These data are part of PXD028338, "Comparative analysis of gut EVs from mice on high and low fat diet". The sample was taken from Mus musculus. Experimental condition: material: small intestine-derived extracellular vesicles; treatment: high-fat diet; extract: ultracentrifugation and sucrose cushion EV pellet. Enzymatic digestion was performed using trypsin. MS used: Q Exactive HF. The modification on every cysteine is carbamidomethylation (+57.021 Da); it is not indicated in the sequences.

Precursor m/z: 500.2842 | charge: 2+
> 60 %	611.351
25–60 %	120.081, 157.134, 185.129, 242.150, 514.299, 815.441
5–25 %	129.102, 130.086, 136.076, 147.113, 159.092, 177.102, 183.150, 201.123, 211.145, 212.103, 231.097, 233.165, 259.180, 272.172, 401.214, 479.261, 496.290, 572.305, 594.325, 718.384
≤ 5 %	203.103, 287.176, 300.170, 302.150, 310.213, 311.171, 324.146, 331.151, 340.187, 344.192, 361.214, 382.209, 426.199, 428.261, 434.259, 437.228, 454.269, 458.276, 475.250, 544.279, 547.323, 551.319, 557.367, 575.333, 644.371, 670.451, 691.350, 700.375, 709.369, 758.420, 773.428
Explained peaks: 272.172 y(2) +RP, 401.214 y(3) +E, 514.299 y(4) +L, 611.351 y(5) +P, 758.420 y(6) +F, 815.441 y(7) +G, 185.129 b(2) +AL, 242.150 b(3) +G, 496.290 y(4)-H2O, 594.325 y(5)-NH3, 157.134 a(2), 183.150 int PL-CO, 211.145 int PL, 302.150 int GFP, 340.187 int PLE, 120.081 immonium F
Peptide candidates:
1. ALGFPLERP (confidence 0.99)
PTMs: none | Share of listed intensity explained: 69% | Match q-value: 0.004 | Measured neutral mass: 998.554 Da | Termini: one end was not made by the enzyme | Order taken from the database: A1-L2, R8-P9